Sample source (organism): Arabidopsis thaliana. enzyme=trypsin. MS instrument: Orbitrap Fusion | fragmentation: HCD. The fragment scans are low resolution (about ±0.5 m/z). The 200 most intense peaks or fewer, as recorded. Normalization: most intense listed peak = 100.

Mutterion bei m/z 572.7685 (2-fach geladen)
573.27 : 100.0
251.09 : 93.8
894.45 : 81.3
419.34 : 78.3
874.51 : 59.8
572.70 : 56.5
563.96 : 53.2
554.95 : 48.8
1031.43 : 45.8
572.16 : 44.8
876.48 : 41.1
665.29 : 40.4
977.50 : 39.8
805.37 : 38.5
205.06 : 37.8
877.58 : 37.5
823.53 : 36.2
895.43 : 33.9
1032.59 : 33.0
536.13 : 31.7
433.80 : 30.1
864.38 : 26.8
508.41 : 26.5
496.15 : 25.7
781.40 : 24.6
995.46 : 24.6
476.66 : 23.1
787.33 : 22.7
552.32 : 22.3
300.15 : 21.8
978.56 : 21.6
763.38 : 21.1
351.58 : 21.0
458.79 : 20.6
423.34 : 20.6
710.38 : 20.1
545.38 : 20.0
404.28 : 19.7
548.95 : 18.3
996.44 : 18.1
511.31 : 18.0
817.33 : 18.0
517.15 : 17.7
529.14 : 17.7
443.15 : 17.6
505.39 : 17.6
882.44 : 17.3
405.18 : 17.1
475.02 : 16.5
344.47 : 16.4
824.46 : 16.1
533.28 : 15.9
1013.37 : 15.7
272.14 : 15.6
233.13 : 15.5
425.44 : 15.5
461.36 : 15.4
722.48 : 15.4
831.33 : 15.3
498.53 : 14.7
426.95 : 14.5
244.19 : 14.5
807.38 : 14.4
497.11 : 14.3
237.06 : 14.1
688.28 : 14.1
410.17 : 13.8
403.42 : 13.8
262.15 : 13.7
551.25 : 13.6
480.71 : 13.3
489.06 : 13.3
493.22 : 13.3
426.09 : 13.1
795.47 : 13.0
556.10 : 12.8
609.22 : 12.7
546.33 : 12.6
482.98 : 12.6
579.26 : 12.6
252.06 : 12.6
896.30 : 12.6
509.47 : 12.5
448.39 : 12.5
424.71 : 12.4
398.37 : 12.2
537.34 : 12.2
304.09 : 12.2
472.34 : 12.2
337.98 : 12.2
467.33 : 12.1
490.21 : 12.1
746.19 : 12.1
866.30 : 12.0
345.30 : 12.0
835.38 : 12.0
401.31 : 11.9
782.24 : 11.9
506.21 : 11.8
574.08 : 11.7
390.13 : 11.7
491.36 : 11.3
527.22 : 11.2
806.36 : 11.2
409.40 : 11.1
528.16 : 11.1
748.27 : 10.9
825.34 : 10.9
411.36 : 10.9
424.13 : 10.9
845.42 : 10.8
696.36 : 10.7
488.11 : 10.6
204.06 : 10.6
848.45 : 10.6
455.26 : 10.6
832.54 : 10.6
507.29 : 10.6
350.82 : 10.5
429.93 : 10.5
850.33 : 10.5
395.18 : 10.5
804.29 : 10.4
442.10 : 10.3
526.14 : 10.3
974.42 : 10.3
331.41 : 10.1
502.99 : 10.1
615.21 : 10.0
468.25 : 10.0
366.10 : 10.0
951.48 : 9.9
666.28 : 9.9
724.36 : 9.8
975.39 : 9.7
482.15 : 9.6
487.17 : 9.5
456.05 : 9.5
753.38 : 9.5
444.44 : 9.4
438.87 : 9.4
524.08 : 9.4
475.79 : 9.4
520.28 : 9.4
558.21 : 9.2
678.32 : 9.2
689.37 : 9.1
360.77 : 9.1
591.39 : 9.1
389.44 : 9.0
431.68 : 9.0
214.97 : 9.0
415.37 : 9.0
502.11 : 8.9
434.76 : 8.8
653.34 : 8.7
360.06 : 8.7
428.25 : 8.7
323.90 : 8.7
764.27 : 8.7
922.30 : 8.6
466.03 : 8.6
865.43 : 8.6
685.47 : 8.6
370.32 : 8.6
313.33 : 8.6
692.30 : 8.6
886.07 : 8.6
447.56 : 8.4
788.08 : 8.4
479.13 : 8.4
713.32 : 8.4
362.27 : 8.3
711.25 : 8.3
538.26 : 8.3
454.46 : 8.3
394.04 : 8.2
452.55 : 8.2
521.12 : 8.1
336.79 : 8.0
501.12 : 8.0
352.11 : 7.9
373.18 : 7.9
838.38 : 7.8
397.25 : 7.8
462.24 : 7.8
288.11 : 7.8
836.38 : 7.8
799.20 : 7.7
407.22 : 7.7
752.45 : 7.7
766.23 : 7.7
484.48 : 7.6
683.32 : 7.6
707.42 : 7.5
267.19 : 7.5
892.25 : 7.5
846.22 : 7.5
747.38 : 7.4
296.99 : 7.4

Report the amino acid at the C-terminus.
The residue is methionine (M).

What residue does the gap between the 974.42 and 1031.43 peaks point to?
The difference is 57.01, which corresponds to glycine (G), residue mass 57.02.

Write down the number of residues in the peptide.
The peptide is 11 residues long.

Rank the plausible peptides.
IGEVHEGTATM 0.99

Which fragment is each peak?
251.09 -> y2, 609.22 -> y6, 845.42 -> y8, 974.42 -> y9, 1031.43 -> y10, 300.15 -> b3, 536.13 -> b5, 665.29 -> b6, 823.53 -> b8, 894.45 -> b9, 995.46 -> b10, 805.37 -> b8-H2O, 977.50 -> b10-H2O, 272.14 -> a3, 563.96 -> precursor-H2O++, 666.28 -> b6 isotope, 806.36 -> b8-H2O isotope, 824.46 -> b8 isotope, 895.43 -> b9 isotope, 978.56 -> b10-H2O isotope, 996.44 -> b10 isotope, 1032.59 -> y10 isotope

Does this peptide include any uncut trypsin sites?
Zero.

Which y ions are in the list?
y2, y6, y8, y9 and y10.

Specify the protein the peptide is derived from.
Elongation factor G, chloroplastic (CPEFG, Q9SI75), residues 126 to 136; it is shared, with other genes numbering 3.

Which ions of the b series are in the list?
b3, b5, b6, b8, b9 and b10.